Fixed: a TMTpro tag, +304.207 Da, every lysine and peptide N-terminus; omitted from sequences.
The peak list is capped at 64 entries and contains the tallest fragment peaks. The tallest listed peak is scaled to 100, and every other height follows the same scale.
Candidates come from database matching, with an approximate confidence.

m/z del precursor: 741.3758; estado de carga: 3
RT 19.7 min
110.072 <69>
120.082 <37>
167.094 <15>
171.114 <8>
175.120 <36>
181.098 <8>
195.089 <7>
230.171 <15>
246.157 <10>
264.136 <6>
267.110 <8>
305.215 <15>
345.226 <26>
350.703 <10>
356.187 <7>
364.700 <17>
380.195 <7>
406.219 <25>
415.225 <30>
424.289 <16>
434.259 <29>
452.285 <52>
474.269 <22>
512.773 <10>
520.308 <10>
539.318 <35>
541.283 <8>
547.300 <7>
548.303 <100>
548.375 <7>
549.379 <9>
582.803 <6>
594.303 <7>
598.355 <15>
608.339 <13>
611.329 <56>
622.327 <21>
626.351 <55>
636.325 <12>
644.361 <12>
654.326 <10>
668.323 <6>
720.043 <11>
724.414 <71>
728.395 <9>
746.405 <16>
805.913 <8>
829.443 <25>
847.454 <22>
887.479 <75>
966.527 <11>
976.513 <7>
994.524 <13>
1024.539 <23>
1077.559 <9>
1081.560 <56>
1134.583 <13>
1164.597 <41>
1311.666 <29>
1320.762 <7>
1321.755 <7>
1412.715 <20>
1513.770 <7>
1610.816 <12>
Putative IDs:
* ENPTTFM(ox)GHYLHEVAR - near certain
PTMs: oxidation on M7
Chemical formula: C92[13C]7H149N25[15N]2O29S
Matched intensity: 70%
Backbone bonds with an ion: 14 of 15
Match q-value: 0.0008
Protein match: Albumin (Alb, P07724)
Observed mass: 2221.106 Da
Peak identities:
y1 +R 175.120
y2 +A 246.157
y3 +V 345.226
y4 +E 474.269
y5 +H 611.329
y6 +L 724.414
y7 +Y 887.479
y8 +H 1024.539
y8(2+) 512.773
y9 +G 1081.560
y9(2+) 541.283
b1 +E 434.259
b2 +N 548.303
b4 +PT 746.405
b5 +T 847.454
b6 +F 994.524
b9(2+) +M(ox)GH 668.323
y5-NH3 594.303
y10-CH4SO 1164.597
y11-CH4SO 1311.666
y12-CH4SO 1412.715
y13-CH4SO 1513.770
y14-CH4SO 1610.816
b4-H2O 728.395
b5-H2O 829.443
b6-H2O 976.513
b7-CH4SO 1077.559
b8-CH4SO 1134.583
a2 520.308
a6 966.527
p-CH4SO(3+) 720.043
int. GH-CO 167.094
int. VA 171.114
int. GH 195.089
int. HE 267.110
int. LHE 380.195
imm H 110.072
imm F 120.082
cleaved tag 305.215

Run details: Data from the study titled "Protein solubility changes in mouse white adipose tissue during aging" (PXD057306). Material from Mus musculus was analysed. Sample details: run type: fraction series; material: white adipose tissue; fraction: basic pH reverse phase fraction 26. The protease here was trypsin. Instrument: Q Exactive HF, HCD.